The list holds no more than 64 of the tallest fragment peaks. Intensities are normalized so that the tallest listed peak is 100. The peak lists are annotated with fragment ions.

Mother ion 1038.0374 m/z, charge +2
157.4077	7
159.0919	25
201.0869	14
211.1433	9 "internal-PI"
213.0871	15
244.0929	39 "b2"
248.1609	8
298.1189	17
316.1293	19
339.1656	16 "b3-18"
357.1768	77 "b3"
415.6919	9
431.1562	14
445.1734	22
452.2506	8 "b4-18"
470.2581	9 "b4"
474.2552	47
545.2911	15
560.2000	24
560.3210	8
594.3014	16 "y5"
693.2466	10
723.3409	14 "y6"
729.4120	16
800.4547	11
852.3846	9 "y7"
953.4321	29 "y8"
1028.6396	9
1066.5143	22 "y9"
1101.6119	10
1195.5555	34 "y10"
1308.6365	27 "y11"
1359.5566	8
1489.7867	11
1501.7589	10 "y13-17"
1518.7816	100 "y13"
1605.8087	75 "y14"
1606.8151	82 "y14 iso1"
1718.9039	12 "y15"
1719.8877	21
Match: QDLISPILEITEESFNAR, probability 0.99
Calculated monoisotopic mass: 2074.0582 Da
Error: +1.0 ppm
Backbone bonds with an ion: 11 of 17
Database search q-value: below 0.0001
Observed mass: 2074.060 Da
Residues whose order the peaks leave open: Q1-D2, P6-I7, S14-R18

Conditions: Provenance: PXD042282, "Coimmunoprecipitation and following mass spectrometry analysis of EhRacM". Sample: Entamoeba histolytica HM-1:IMSS. Recorded for this sample: strain: HM-1:IMSS; material: trophozoites; genotype: HA-EhRacM overexpression; treatment: DSP crosslinking; medium: BIS medium; extract: anti-HA co-immunoprecipitation eluate. Proteins were cut into peptides with trypsin. Analysis was carried out on Orbitrap Fusion Lumos.